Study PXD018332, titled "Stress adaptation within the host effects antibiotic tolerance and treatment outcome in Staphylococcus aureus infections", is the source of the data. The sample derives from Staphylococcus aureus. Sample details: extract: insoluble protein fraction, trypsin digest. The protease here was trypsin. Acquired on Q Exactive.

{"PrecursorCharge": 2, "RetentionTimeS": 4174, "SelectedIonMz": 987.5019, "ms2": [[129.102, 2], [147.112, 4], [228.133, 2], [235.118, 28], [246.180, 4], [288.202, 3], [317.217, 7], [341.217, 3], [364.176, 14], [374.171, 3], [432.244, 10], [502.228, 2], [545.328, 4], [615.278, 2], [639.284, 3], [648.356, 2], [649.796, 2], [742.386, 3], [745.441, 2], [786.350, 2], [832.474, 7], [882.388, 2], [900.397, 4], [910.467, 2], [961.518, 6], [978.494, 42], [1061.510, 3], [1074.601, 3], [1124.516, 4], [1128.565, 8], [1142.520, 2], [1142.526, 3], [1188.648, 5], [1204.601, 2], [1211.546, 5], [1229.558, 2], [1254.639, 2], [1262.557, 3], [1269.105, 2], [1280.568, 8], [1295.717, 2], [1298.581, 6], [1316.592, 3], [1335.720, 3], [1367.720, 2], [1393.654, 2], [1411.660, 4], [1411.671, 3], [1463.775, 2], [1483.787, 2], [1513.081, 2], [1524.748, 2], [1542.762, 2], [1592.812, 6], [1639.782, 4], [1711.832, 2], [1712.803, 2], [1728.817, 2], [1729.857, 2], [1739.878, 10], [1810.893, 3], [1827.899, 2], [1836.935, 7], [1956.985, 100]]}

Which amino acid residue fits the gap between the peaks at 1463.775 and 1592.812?
The spacing comes out at 129.037. That corresponds to glutamate (E), residue mass 129.043.

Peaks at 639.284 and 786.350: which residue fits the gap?
The residue matching the gap of 147.066 is phenylalanine (F), residue mass 147.068.

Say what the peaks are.
y1-H2O (129.102), y1 (147.112), internal-NL (228.133), b2 (235.118), y2 (246.180), y3 (317.217), b3-H2O (364.176), internal-PFE (374.171), y4 (432.244), internal-PFEQ (502.228), y5 (545.328), b10^2 (615.278), b5 (639.284), b11-H2O^2 (649.796), y7 (745.441), b6 (786.350), y8 (832.474), b7-H2O (882.388), b7 (900.397), y9 (961.518), p-H2O^2 (978.494), y10 (1074.601), b9-H2O (1124.516), b9 (1142.526), y11 (1188.648), b10-H2O (1211.546), b10 (1229.558), b11-H2O (1298.581), b11 (1316.592), y12 (1335.720), b12-H2O (1411.660), y13 (1463.775), b13-H2O (1524.748), b13 (1542.762), y14 (1592.812), b14-H2O (1639.782), b15 (1728.817), y15 (1739.878), b16 (1827.899), y16 (1836.935)

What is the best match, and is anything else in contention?
HPFEQFNLESSLIDAVK
Est. probability: 99%
Alternative assignments: -

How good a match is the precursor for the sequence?
m/z calculated: 987.5020. Resulting error: -0.1 ppm.

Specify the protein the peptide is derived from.
DEAD-box ATP-dependent RNA helicase CshB (cshB, A0A6G4Q2H8), residues 4 to 20.

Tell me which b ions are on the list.
b2, b5, b6, b7, b9, b10, b11, b13, b15 and b16.

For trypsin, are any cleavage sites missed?
The peptide contains none.